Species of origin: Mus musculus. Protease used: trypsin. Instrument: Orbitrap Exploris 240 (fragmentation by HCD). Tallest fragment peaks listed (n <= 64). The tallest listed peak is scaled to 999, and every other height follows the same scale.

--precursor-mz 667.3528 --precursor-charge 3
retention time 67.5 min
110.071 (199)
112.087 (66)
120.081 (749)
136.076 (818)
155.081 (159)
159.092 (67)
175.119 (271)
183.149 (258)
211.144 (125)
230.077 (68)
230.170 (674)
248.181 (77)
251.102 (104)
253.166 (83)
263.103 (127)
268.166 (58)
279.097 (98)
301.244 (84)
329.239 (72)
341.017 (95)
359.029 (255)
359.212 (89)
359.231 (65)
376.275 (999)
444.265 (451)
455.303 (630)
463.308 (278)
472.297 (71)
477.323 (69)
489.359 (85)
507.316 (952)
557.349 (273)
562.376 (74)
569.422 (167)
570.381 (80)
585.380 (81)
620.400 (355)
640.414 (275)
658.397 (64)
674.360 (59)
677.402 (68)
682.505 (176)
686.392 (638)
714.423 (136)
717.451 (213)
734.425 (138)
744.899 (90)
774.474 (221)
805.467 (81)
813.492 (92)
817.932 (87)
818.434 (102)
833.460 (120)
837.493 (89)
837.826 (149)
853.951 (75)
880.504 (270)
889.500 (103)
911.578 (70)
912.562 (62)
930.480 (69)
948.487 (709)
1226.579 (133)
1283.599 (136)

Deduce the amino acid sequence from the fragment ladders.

With m/z 667.3528 and charge 3+, the precursor has a neutral mass of 1999.037 Da.

The y ions, taken from the C-terminus, build up from water plus a proton (19.018):
y1 376.275: +357.257 = K(+229.16)
y2 507.316: +131.041 = M
y3 620.400: +113.084 = L/I
y4 717.451: +97.051 = P
y5 774.474: +57.023 = G
y6 889.500: +115.026 = D
From the last y ion up to MH+: 1110.54 = a gap, left open

The b series is read from the N-terminus and starts from a proton (1.007):
b1 329.239: +328.232 = V with the terminal +229.16
b2 444.265: +115.026 = D
b3 557.349: +113.084 = L/I
b4 686.392: +129.043 = E
b5 833.460: +147.068 = F
b6 948.487: +115.027 = D
b8 1226.579: +278.092 = a gap consistent with D + Y, or F + M, or M + M(+15.99)
b9 1283.599: +57.020 = G

The complement of y 889.500 lies 163.06 from b 948.487: Y

With a calculated mass of 1999.038 Da, (tmt)-VDIEFDYDGPLMK(tmt) is the matched peptide. Caveat: nothing in these steps tells L from I.

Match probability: 0.99
Assignments: 120.08 is imm. F; 136.08 is imm. Y; 155.08 is int GP; 183.15 is int PL-CO; 211.14 is int PL; 230.17 is whole tag; 251.10 is int DY-CO; 263.10 is int FD; 268.17 is int GPL; 279.10 is int DY; 301.24 is a1; 329.24 is b1; 359.23 is y4²⁺; 376.28 is y1; 444.27 is b2; 507.32 is y2; 557.35 is b3; 620.40 is y3; 658.40 is a4; 686.39 is b4; 717.45 is y4; 774.47 is y5; 805.47 is a5; 833.46 is b5; 889.50 is y6; 930.48 is b6-H2O; 948.49 is b6; 1226.58 is b8; 1283.60 is b9
Likely co-fragmented peptide: (tmt)-LLLINNAATLGDVSK(tmt) [z=3] - 463.31 is y2; 562.38 is y3; 569.42 is b3; 677.40 is y4; 682.51 is b4; 734.43 is y5